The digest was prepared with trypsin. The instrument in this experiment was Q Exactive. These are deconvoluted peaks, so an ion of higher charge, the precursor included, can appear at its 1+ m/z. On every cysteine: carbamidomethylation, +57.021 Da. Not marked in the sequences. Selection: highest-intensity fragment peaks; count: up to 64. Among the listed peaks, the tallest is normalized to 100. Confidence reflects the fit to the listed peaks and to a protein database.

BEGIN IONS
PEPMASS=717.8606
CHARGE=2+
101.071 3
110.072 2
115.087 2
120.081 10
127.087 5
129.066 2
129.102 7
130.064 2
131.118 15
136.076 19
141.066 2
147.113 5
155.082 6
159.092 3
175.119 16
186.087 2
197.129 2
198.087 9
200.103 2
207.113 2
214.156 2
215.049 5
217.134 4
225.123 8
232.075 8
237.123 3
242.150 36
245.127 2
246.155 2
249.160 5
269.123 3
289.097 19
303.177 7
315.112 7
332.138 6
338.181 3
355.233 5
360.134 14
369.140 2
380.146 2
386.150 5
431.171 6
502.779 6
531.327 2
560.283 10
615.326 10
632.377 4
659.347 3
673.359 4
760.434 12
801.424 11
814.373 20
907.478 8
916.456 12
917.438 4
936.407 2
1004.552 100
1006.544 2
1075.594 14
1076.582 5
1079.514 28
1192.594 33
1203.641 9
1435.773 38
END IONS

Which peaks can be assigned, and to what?
175.119 (y_1); 531.327 (y_5); 632.377 (y_6); 760.434 (y_8); 1004.552 (y_10); 502.779 (y_10(2+)); 1075.594 (y_11); 1203.641 (y_13); 232.075 (b_2); 289.097 (b_3); 360.134 (b_4); 431.171 (b_5); 332.138 (a_4); 200.103 (GAA internal); 120.081 (F immonium)

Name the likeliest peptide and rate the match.
#1 ACGAAPFGATGTVVR | 99%

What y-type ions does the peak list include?
y1, y5, y6, y8, y10, y11 and y13.

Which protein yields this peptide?
5'-3' exoribonuclease 2 (Tb07.26A24.100, Q57XA6), residues 1146 to 1160.